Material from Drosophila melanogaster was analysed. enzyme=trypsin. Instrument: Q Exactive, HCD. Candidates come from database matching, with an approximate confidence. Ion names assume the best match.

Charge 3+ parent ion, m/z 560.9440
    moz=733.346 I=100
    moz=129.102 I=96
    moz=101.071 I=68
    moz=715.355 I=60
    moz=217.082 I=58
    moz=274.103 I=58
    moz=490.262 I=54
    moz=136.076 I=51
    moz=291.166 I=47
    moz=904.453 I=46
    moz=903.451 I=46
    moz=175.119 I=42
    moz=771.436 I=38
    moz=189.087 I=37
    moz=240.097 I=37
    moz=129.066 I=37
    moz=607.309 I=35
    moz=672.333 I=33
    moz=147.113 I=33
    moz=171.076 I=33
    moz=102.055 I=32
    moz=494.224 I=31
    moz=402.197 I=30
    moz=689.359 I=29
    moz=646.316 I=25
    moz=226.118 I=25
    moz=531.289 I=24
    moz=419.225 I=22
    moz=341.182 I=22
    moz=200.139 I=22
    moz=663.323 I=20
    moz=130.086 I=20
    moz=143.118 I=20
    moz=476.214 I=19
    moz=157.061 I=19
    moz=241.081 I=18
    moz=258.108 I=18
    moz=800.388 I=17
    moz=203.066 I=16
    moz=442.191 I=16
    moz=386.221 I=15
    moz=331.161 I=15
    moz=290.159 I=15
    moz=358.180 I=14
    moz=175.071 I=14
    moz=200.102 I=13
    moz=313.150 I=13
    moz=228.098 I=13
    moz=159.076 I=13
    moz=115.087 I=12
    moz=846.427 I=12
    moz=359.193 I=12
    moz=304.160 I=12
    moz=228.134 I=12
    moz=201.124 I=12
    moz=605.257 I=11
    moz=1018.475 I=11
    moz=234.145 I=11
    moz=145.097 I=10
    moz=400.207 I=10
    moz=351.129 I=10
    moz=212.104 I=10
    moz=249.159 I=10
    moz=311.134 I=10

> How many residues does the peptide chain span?
Its length is 15 residues.

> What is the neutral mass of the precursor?
1679.810 Da. Working: subtract the proton mass 1.00728 from the m/z, then multiply by 3.

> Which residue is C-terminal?
It is lysine (K).

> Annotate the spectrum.
  147.113 y(1) +K
  234.145 y(2) +S
  291.166 y(3) +G
  419.225 y(4) +Q
  490.262 y(5) +A
  689.359 y(7) +QA
  203.066 b(2) +SD
  331.161 b(3) +K
  494.224 b(4) +Y
  607.309 b(5) +L
  304.160 b(5)(2+)
  129.102 y(1)-H2O
  130.086 y(1)-NH3
  402.197 y(4)-NH3
  672.333 y(7)-NH3
  800.388 y(8)-NH3
  400.207 y(8)-H2O(2+)
  313.150 b(3)-H2O
  476.214 b(4)-H2O
  175.071 a(2)
  101.071 imm Q
  102.055 imm E
  136.076 imm Y

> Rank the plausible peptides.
{"SDKYLQEQQAAQGSK": "confident"}